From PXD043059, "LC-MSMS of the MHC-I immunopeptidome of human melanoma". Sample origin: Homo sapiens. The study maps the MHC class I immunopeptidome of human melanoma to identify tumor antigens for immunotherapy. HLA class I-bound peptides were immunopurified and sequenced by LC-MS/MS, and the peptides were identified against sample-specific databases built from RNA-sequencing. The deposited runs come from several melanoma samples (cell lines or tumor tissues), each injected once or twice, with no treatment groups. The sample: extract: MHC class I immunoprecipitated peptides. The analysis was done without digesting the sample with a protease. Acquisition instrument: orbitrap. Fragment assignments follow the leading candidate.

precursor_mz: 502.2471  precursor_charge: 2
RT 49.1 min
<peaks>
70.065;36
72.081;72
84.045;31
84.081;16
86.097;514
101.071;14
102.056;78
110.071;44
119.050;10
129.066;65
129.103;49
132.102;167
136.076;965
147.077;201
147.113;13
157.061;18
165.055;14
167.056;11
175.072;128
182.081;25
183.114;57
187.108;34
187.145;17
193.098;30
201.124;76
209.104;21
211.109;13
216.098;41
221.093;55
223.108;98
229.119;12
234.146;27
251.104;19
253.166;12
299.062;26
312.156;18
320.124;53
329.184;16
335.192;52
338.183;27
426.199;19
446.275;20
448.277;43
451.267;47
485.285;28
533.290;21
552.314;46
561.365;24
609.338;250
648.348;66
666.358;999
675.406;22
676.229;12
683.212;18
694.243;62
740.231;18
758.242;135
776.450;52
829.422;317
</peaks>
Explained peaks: 86.10 -> immonium L/I; 136.08 -> immonium Y; 147.08 -> a2; 157.06 -> b2-H2O; 175.07 -> b2; 182.08 -> y1; 193.10 -> int(YG-CO); 216.10 -> int(GGT); 221.09 -> int(YG); 223.11 -> int(SY-CO); 251.10 -> int(SY); 320.12 -> b3-H2O; 329.18 -> int(GGTL); 338.18 -> y2; 451.27 -> y3; 552.31 -> y4; 609.34 -> y5; 648.35 -> y6-H2O; 666.36 -> y6; 829.42 -> y7
Potential peptides:
  SSYGGTLRY	99%
Elemental formula: C44H66N12O15
Monoisotopic mass: 1002.4771 Da
Explained intensity: 73%
Organism: Homo sapiens
Residues whose order the peaks leave open: none